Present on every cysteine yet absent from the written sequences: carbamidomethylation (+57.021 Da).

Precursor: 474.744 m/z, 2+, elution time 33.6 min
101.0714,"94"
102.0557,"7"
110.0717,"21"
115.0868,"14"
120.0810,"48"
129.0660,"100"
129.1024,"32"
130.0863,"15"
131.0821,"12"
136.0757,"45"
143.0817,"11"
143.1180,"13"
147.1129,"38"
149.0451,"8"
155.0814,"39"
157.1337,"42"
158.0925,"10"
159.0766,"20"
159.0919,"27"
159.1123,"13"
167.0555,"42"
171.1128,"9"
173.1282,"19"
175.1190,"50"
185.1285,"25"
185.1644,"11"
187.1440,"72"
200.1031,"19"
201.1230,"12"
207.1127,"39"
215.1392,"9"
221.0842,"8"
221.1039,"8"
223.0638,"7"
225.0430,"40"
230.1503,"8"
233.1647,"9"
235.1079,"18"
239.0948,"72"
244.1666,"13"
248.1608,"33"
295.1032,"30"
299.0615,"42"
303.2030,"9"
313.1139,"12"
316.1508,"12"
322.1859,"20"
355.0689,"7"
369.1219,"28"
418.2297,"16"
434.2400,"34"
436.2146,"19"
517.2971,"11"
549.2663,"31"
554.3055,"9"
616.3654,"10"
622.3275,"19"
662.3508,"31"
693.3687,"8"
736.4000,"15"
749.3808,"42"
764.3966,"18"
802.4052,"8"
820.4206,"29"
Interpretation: GAASLDWTK (firm)
Modified residues: none
Molecular formula: C42H65N11O14
Taxon: Chlamydomonas reinhardtii
Neutral mass: 947.473 Da
Residues the ladder does not order: G1-A2
Ion assignments: a2 (101.0714), b2 (129.0660), y1-H2O (129.1024), y1-NH3 (130.0863), y1 (147.1129), imm W (159.0919), b3 (200.1031), y2-H2O (230.1503), y2 (248.1608), SLD internal (316.1508), y3 (434.2400), y4 (549.2663), y5 (662.3508), y6 (749.3808), y7-H2O (802.4052), y7 (820.4206)

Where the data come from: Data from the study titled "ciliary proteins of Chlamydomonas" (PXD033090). Organism(s): Chlamydomonas reinhardtii. Conditions of this sample: strain: 21gr (CC-1690, mt+); genotype: wild type; material: cilia. Proteins were proteolysed with trypsin. Acquisition: HCD on Q Exactive HF.